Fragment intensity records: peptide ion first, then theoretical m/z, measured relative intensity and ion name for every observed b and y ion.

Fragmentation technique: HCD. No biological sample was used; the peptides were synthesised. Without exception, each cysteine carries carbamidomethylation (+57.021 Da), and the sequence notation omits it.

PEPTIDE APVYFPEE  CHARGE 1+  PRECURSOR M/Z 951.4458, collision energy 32
169.097 19 b2
268.166 40 b3
277.103 6 y2
374.156 100 y3
431.229 49 b4
521.224 34 y4
578.297 23 b5
684.288 1 y5
804.393 1 b7

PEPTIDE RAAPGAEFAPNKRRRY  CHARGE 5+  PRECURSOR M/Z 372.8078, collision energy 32
182.081 2 y1
228.146 20 b2
299.183 100 b3
330.530 14 y7(3+)
338.182 2 y2
354.209 13 y8(3+)
389.743 2 y5(2+)
396.235 3 b4
403.232 22 y9(3+)
436.225 1 b9(2+)
446.246 8 y10(3+)
446.765 1 y6(2+)
453.257 42 b5
469.925 7 y11(3+)
488.932 9 y12(3+)
495.291 26 y7(2+)
524.294 7 b6
530.810 19 y8(2+)
604.344 21 y9(2+)
668.865 9 y10(2+)
732.895 2 y12(2+)

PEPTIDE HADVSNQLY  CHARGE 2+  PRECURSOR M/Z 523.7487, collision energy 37
182.081 45 y1
209.103 31 b2
255.619 9 b5(2+)
295.165 11 y2
312.640 17 b6(2+)
324.130 37 b3
376.670 6 b7(2+)
423.199 100 b4
510.231 39 b5
624.274 40 b6
752.332 60 b7
865.416 4 b8

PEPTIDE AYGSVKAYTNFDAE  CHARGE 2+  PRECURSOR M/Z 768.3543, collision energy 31
148.060 88 y1
219.098 100 y2
235.108 73 b2
292.129 20 b3
379.161 16 b4
478.230 9 b5
481.193 9 y4
528.261 6 b10(2+)
579.277 5 y10(2+)
595.236 2 y5
601.796 8 b11(2+)
606.325 21 b6
677.362 36 b7
696.284 4 y6
840.425 55 b8
941.473 23 b9
1055.516 40 b10
1058.479 12 y9
1157.547 6 y10
1202.584 11 b11
1244.579 4 y11
1301.601 16 y12
1317.611 31 b12

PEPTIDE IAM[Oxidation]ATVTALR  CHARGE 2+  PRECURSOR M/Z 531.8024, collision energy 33
175.119 14 y1
185.128 21 b2
288.203 4 y2
332.164 16 b3
359.240 7 y3
403.201 2 b4
439.742 10 y8(2+)
460.288 32 y4
475.260 5 y9(2+)
504.249 1 b5
559.356 32 y5
660.404 64 y6
731.441 100 y7
878.476 27 y8
949.514 19 y9

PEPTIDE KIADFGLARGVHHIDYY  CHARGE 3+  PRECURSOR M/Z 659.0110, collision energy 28
182.081 30 y1
242.186 11 b2
345.145 20 y2
428.250 7 b4
460.171 4 y3
564.830 2 b11(2+)
573.255 4 y4
633.359 30 b12(2+)
700.857 4 y12(2+)
701.889 28 b13(2+)
710.314 17 y5
758.431 22 b14(2+)
815.944 24 b15(2+)
816.461 22 b8
831.905 11 y14(2+)
847.373 7 y6
867.423 100 y15(2+)
897.476 4 b16(2+)
923.965 57 y16(2+)
1265.711 2 b12

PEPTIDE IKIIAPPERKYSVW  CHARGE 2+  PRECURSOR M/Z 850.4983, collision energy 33
205.097 3 y1
242.186 32 b2
304.166 1 y2
355.270 31 b3
468.354 5 b4
539.392 10 b5
581.306 15 y9(2+)
616.825 4 y10(2+)
636.444 1 b6
673.367 3 y11(2+)
682.356 1 y5
698.919 2 b12(2+)
729.909 4 y12(2+)
748.453 1 b13(2+)
793.956 3 y13(2+)
838.457 4 y6
1064.552 9 y8
1146.736 1 b10
1161.605 100 y9
1232.642 42 y10
1345.726 31 y11
1458.810 16 y12